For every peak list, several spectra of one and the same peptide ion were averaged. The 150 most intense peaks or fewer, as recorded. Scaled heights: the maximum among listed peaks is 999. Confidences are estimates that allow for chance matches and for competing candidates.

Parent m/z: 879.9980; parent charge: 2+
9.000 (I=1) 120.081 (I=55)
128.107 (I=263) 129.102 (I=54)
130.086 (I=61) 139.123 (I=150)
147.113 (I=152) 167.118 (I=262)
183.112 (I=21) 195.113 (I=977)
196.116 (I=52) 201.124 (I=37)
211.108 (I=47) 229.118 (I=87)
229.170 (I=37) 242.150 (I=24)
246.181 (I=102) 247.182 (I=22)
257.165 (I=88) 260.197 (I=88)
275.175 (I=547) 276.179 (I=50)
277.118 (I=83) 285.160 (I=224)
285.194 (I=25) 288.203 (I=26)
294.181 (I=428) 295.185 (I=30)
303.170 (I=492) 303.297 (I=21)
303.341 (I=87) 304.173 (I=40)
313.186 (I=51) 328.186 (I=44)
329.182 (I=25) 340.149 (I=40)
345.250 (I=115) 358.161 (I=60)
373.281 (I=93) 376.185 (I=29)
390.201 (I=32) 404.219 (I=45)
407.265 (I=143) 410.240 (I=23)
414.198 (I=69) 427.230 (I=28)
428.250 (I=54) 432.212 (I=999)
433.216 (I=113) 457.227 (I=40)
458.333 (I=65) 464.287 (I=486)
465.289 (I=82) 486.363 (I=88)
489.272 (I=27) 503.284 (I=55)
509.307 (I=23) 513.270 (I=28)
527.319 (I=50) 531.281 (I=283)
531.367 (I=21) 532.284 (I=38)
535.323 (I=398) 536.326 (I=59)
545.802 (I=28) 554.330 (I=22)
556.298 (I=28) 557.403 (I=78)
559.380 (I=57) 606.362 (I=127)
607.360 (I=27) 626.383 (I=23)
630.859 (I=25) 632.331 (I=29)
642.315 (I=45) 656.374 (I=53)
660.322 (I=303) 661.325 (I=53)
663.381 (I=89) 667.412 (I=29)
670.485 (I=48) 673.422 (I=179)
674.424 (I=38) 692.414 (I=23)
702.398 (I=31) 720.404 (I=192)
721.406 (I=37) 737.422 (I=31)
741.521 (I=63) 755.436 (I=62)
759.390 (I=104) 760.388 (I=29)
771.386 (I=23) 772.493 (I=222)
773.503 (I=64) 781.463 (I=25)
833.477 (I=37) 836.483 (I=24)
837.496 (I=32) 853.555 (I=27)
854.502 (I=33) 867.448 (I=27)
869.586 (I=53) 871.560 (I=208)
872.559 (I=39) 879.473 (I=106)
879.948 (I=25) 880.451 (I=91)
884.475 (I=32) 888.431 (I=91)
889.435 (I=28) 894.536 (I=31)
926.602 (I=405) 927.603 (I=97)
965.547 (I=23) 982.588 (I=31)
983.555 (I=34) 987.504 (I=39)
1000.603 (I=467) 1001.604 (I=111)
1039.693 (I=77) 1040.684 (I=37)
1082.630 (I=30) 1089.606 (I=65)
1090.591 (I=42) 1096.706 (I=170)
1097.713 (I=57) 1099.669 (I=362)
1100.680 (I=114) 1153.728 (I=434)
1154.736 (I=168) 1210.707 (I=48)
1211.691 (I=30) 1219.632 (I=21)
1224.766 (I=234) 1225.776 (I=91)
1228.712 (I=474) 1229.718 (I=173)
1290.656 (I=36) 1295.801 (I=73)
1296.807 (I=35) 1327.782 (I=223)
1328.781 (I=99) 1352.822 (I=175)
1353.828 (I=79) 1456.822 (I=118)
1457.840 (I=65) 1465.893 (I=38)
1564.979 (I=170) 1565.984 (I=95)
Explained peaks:
432.212  b3
275.175  a2
303.170  b2
1228.712  y11
1000.603  y9
1099.669  y10
660.322  b5
531.281  b4
128.107  a1
285.160  b2-18
1327.782  y12
772.493  y7
871.560  y8
720.404  y13-17(2+)
673.422  y6
1229.718  y11 M+1
147.113  y1
1456.822  y13
345.250  y3
1100.680  y10 M+1
433.216  b3 M+1
1001.604  y9 M+1
759.390  b6
246.181  y2
1328.781  y12 M+1
888.431  b7
229.118  int EV
277.118  int FE
414.198  b3-18
458.333  y4
1457.840  y13 M+1
773.503  y7 M+1
130.086  y1-17
358.161  int EVE
559.380  y5
503.284  a4
120.081  Imm-F
129.102  y1-18
428.250  int VNTL
661.325  b5 M+1
313.186  int VVN
276.179  a2 M+1
1210.707  y11-18
211.108  int EV-18
404.219  a3
642.315  b5-18
328.186  int VEV
457.227  int EVEV
304.173  b2 M+1
340.149  int EVE-18
987.504  b8
872.559  y8 M+1
674.424  y6 M+1
532.284  b4 M+1
201.124  int EV-28
982.588  y9-18
1211.691  y11-17
760.388  b6 M+1
632.331  a5
376.185  int FEV
889.435  b7 M+1
513.270  b4-18
853.555  y8-18
329.182  int NTL
247.182  y2 M+1
Possible sequences:
- [Acetyl]-LFEVEVEVVNTLVVK (almost certain)
Modified residues: acetylation on the N-terminus
Formula: C82H135N17O25
Share of listed intensity explained: 52%
Cleavages seen: 13 of 14
From protein: Large ribosomal subunit protein uL23 (rplW, P0ADZ0)
Location: 50-64
Stretches of unproven order: L1-F2

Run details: The specimen is from Escherichia coli. Fragmentation type: HCD.